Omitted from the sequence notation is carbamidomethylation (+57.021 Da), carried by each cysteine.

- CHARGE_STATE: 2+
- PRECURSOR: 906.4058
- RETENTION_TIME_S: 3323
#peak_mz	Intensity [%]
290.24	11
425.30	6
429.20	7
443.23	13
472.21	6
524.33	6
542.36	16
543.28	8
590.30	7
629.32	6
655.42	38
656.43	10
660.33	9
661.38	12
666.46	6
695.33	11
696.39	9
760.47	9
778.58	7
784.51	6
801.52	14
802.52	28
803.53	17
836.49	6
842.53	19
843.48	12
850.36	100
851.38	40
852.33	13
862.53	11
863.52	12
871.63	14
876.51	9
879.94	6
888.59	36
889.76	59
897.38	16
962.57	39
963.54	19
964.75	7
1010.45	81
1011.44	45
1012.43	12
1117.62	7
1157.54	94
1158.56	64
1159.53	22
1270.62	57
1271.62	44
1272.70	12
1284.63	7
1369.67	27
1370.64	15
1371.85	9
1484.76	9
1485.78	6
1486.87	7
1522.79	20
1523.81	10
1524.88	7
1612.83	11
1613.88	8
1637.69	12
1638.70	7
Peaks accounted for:
290.24: y2
425.30: b5-H2O
443.23: b5
524.33: b6-H2O
542.36: b6
655.42: b7
656.43: b7+i
666.46: y5
778.58: y13^2
784.51: b8-H2O
802.52: b8
803.53: b8+i
850.36: y7
851.38: y7+i
897.38: precursor-H2O^2
962.57: b9
963.54: b9+i
1010.45: y8
1011.44: y8+i
1157.54: y9
1158.56: y9+i
1270.62: y10
1271.62: y10+i
1369.67: y11
1370.64: y11+i
1484.76: y12
1485.78: y12+i
1522.79: b14
1523.81: b14+i
1612.83: y14
1613.88: y14+i
1637.69: b15
1638.70: b15+i
Peptide call: AKGADVIFCPSCTDDR
ID confidence: 0.99
Competing matches: nothing close
Molecular formula: C74H118N22O27S2
Calculated monoisotopic mass: 1810.7978 Da
Matched intensity: 70%
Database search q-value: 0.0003
Measured neutral mass: 1810.797 Da
Residues the ladder does not order: A1-K2, P10-S11, C12-D14

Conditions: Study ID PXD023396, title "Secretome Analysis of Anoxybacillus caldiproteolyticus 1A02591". Species sampled: Thermaerobacillus caldiproteolyticus. Recorded for this sample: strain: 1A02591; material: culture supernatant (secretome); medium: casein medium (0.3% casein, 0.2% yeast extract, artificial seawater, pH 7.5); time: 12 h growth at 55°C; extract: TCA/acetone precipitated proteins, trypsin digest; genome: JAEILW000000000. Proteins were subjected to digestion with trypsin. The instrument was LTQ Orbitrap Elite, and the fragmentation method was CID. Expect fragment mass errors of up to 0.5 m/z.